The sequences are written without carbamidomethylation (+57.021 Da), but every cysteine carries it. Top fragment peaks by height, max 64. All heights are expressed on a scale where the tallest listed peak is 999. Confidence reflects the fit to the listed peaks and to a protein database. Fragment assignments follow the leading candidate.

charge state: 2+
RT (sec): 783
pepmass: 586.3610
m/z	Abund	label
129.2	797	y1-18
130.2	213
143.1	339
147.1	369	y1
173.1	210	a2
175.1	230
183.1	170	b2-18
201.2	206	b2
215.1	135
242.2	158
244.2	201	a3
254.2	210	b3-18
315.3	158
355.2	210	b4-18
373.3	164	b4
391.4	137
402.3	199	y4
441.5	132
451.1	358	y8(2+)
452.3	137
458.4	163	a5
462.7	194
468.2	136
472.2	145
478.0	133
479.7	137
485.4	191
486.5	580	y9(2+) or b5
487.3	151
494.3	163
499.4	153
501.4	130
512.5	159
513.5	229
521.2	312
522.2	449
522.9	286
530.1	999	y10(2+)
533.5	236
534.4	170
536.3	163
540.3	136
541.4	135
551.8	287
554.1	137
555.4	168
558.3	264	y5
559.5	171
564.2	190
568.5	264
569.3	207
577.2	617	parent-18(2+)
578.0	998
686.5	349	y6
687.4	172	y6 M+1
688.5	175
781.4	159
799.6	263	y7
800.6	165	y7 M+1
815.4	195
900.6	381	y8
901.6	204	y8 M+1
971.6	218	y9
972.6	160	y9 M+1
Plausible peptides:
#1 LSATLKRPSAK, very strong, 99%
Calculated monoisotopic mass: 1170.7085 Da
Precursor error: -0.9 ppm
Cleavages seen: 8 of 10
Measured neutral mass: 1170.707 Da

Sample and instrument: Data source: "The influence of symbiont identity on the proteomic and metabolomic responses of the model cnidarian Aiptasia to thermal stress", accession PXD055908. Material from Exaiptasia diaphana was analysed. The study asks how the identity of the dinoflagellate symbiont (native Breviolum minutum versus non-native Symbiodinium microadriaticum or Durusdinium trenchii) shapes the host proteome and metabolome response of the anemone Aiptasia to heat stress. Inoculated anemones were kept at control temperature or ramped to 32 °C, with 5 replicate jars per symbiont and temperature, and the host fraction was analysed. Host fraction separated from symbionts by centrifugation, freeze-dried; proteins from metabolite-extraction pellet by filter-aided prep (SDC, reduction, alkylation, trypsin), C18 desalting; nanoLC C18 gradient, Orbitrap Fusion Lumos DDA top-20 HCD, ion-trap MS2. Experimental condition: material: host tissue fraction (symbionts removed). Cleaved with trypsin. Spectra were acquired by HCD fragmentation; the instrument was Orbitrap Fusion Lumos. Fragments were measured at unit resolution, so match them within 0.5 m/z.